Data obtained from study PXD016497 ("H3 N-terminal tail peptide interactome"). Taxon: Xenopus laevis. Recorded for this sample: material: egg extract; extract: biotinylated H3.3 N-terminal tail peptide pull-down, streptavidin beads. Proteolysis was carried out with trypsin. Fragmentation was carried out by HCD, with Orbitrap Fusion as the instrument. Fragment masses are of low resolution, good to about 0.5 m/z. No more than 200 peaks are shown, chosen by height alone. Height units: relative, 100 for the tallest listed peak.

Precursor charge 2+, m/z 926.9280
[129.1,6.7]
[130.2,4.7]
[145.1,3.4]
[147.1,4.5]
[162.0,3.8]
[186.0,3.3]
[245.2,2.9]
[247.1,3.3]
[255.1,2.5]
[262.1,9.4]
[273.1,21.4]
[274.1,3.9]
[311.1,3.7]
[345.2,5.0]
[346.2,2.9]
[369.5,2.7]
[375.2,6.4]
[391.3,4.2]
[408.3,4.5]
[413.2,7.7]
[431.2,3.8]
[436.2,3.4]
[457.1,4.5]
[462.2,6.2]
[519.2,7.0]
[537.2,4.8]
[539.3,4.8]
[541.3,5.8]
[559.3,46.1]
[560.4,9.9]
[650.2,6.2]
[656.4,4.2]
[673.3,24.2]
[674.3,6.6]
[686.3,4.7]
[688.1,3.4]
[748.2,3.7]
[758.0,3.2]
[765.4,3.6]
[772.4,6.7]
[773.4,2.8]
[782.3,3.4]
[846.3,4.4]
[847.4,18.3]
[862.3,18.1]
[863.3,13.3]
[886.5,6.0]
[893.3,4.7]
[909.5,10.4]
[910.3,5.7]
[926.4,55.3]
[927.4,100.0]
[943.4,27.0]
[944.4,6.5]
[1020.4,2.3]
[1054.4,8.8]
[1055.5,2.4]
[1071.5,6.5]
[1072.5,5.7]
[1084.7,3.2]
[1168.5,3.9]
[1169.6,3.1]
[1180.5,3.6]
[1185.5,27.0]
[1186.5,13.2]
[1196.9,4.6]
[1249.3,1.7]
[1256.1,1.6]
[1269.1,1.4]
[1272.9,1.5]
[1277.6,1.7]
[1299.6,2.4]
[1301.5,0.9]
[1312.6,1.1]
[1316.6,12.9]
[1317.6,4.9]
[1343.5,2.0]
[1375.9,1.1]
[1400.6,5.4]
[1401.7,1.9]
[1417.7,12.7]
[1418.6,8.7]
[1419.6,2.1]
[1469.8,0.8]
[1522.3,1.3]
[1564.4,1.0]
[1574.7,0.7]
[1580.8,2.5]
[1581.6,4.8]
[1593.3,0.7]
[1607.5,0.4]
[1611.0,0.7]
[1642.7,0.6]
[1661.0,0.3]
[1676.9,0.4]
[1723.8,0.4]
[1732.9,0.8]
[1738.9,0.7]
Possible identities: {"SGQYTMNQGNVNPSLDK": 0.99}
Modifications: none
Formula: C76H121N23O29S
Backbone bonds with an ion: 15 of 16
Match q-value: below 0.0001
Measured neutral mass: 1851.841 Da
Residues whose order the peaks leave open: S1-G2
Peak annotations: {"129.1": "y1-18", "145.1": "b2", "147.1": "y1", "255.1": "b3-18", "262.1": "y2", "273.1": "b3", "375.2": "y3", "436.2": "b4", "462.2": "y4", "519.2": "b5-18", "537.2": "b5", "541.3": "y5-18", "559.3": "y5", "560.4": "y5 13C", "650.2": "b6-18", "673.3": "y6", "674.3": "y6 13C", "765.4": "b7-17", "772.4": "y7", "773.4": "y7 13C", "782.3": "b7", "886.5": "y8", "893.3": "b8-17", "943.4": "y9", "944.4": "y9 13C", "1054.4": "y10-17", "1055.5": "y10-17 13C", "1071.5": "y10", "1168.5": "y11-17", "1169.6": "y11-17 13C", "1180.5": "b11", "1185.5": "y11", "1186.5": "y11 13C", "1277.6": "b12-17", "1299.6": "y12-17", "1316.6": "y12", "1317.6": "y12 13C", "1400.6": "y13-17", "1401.7": "y13-17 13C", "1417.7": "y13", "1418.6": "y13 13C", "1574.7": "b15-17", "1580.8": "y14"}